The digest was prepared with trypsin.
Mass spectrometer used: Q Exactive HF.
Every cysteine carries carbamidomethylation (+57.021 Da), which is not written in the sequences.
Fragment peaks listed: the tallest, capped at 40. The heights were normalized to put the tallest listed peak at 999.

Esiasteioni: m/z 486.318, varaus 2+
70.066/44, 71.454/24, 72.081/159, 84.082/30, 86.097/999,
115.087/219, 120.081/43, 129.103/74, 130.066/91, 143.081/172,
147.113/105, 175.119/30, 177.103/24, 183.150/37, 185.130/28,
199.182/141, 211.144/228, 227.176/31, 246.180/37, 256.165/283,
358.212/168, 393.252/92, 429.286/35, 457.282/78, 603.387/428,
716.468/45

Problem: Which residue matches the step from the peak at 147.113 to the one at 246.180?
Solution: Between the peaks lies a gap of 99.067, matching valine (V), for which the residue mass is 99.068.

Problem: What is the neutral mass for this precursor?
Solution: The m/z less the proton mass (1.00728), all multiplied by 2, is 970.621 Da.

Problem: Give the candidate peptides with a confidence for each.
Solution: AALIPLFVK
Conf.: 0.99

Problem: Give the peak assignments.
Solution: 147.113 is y1, 246.180 is y2, 393.252 is y3, 603.387 is y5, 716.468 is y6, 143.081 is b2, 256.165 is b3, 129.103 is y1-H2O, 115.087 is a2, 183.150 is int IP-CO, 185.130 is int AL, 199.182 is int LI-CO, 211.144 is int IP, 227.176 is int LI, 358.212 is int PLF, 457.282 is int PLFV, 70.066 is imm(P), 72.081 is imm(V), 84.082 is imm(K-NH3), 86.097 is imm(L/I), 120.081 is imm(F)

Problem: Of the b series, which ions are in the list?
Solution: b2 and b3.

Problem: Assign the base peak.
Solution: The ion imm(L/I) accounts for m/z 86.097: the immonium ion of leucine or isoleucine.

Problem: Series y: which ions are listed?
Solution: y1, y2, y3, y5 and y6.